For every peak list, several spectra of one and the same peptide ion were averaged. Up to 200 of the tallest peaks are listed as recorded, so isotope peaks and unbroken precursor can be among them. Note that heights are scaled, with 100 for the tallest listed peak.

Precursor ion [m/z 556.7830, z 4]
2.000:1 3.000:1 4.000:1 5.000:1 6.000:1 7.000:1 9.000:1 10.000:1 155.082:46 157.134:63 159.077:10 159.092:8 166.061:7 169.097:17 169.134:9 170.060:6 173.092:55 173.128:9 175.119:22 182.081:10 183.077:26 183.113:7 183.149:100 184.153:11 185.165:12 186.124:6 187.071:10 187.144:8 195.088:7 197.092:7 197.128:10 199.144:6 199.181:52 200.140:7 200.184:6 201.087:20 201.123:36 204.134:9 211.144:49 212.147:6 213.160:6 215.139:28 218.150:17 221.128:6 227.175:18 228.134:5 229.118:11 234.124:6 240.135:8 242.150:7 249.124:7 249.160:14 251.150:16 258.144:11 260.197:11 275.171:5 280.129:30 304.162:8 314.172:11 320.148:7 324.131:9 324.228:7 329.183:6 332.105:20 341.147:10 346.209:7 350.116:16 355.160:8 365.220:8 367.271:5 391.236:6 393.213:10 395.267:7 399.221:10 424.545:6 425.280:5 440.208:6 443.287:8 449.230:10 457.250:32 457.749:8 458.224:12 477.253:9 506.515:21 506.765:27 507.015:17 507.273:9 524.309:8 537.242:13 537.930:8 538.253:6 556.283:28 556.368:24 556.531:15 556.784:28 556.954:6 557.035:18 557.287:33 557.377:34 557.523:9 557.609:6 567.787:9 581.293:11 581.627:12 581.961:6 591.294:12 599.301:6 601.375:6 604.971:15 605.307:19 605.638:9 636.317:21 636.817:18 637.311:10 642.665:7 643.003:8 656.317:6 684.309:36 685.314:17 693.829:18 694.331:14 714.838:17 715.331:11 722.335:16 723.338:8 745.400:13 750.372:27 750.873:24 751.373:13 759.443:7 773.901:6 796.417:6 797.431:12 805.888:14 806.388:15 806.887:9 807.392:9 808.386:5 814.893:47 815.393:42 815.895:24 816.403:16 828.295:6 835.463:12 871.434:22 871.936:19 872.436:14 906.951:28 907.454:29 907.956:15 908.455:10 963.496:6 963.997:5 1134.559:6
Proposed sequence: EAPLAIELDHDK(pam)VMNMQAK, 0.90
Modified residues: propionamide on K12 | Formula: C95H158N26O31S2 | Calculated mass: 2223.1028 Da | Matched intensity: 21%
Annotation:
218.150 → y2+
346.209 → y3+
477.253 → y4+
591.294 → y5+
722.335 → y6+
605.307 → y15+++
506.765 → y17++++
201.087 → b2+
200.140 → y2-H2O+
201.123 → y2-NH3+
329.183 → y3-NH3+
806.388 → y13-H2O++
183.077 → b2-H2O+
280.129 → b3-H2O+
393.213 → b4-H2O+
173.092 → a2+
556.784 → p++++
507.015 → y17++++ M+1
507.273 → y17++++ M+2
557.035 → p++++ M+1
557.287 → p++++ M+2
605.638 → y15+++ M+1
723.338 → y6+ M+1
806.887 → y13-H2O++ M+1
807.392 → y13-H2O++ M+2

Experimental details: Organism of origin: Escherichia coli. Precursors were fragmented using HCD.